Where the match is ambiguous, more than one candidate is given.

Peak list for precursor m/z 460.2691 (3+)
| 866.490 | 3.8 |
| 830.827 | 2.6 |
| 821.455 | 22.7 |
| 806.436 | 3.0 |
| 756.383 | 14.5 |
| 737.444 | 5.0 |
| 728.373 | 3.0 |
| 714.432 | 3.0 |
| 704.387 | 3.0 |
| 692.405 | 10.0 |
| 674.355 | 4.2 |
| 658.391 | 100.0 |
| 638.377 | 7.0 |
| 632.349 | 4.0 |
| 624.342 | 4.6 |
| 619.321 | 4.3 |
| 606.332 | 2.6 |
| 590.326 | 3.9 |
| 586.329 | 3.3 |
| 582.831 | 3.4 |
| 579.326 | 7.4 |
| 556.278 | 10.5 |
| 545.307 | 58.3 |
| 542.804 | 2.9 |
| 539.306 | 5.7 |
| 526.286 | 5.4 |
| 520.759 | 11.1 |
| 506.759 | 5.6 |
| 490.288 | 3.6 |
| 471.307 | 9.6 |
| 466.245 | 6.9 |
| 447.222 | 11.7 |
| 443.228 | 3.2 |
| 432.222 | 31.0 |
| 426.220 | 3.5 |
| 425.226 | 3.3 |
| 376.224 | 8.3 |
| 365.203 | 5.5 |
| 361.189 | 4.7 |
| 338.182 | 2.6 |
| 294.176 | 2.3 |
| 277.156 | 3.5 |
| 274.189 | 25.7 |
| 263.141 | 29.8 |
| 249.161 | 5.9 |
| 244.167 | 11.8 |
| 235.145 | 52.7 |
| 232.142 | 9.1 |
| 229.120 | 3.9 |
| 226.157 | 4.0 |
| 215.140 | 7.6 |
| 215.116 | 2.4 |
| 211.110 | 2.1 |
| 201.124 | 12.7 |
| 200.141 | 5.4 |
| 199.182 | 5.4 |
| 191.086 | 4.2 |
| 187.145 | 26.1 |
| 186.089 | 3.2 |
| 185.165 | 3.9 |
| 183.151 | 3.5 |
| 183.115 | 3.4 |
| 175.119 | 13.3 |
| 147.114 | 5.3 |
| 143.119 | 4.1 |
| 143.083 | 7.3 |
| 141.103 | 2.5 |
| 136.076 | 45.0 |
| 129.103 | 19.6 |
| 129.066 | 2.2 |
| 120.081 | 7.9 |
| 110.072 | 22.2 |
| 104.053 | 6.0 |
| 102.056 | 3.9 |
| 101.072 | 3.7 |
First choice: TLLGQEVVIHGGR
Estimated probability: 99%
Alternative assignments: n/a
Theoretical neutral mass: 1377.7728 Da | Error: +9.1 ppm | Share of listed intensity explained: 16% | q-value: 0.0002 | Protein: Peptidase M42, domain 2 (DEACI_2551, A0A8S0WZA5) | Residues: 99-111 | Taxon: Acididesulfobacillus acetoxydans | Order taken from the database: T1-L2, G4-Q5, H10-G11
Ion assignments: 101.072: Q immonium, 102.056: E immonium, 110.072: H immonium, 175.119: y1, 187.145: a2, 215.116: y2-17, 215.140: b2, 232.142: y2, 426.220: y4, 526.286: y10(2+), 539.306: y5, 582.831: y11(2+), 624.342: b6-18, 638.377: y6, 737.444: y7, 866.490: y8
Probably co-isolated: VYLLAEGR [z=2] - 263.141: b2, 376.224: b3, 432.222: y4, 545.307: y5, 658.391: y6, 821.455: y7

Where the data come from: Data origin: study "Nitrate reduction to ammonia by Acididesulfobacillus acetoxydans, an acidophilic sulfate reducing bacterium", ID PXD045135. Sample origin: Acididesulfobacillus acetoxydans. Sample conditions: strain: DSM 29876; material: cells; medium: anoxic basal medium with glycerol and yeast extract; time: mid-exponential phase; treatment: nitrate as electron acceptor (20 mM nitrate). Peptides were generated by digestion with trypsin. Mass spectrometer: Orbitrap Exploris 480. Fragmentation method: HCD.